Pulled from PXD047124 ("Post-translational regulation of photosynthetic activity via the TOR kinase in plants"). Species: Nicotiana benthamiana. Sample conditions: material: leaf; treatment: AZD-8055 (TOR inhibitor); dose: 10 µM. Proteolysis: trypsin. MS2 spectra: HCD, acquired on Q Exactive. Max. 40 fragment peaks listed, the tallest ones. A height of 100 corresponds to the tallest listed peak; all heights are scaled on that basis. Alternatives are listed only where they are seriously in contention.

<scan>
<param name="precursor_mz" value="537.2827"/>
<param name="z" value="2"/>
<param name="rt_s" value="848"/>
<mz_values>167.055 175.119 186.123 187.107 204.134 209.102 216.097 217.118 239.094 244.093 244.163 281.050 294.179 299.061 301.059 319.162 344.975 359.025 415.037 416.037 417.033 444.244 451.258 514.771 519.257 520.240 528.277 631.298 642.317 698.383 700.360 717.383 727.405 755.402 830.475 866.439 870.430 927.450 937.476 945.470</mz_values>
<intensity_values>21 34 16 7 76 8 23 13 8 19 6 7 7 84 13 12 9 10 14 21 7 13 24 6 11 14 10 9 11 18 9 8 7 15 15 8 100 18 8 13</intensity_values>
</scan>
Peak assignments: [(870.430, "b7"), (204.134, "y2"), (451.258, "y8^2"), (216.097, "a2"), (244.093, "b2"), (927.450, "b8"), (186.123, "y2-H2O"), (755.402, "b6"), (830.475, "y7"), (319.162, "y3"), (642.317, "b5"), (528.277, "precursor-H2O^2"), (700.360, "y6-NH3"), (717.383, "y6"), (187.107, "y2-NH3"), (727.405, "a6")]
Proposed sequence: [+57.0215]-DAIREIDGK
Est. probability: 70%
Not ruled out: [+57.0215]-DAIRELDGK, 10%; D[+57.0215]AIREIDGK, 10%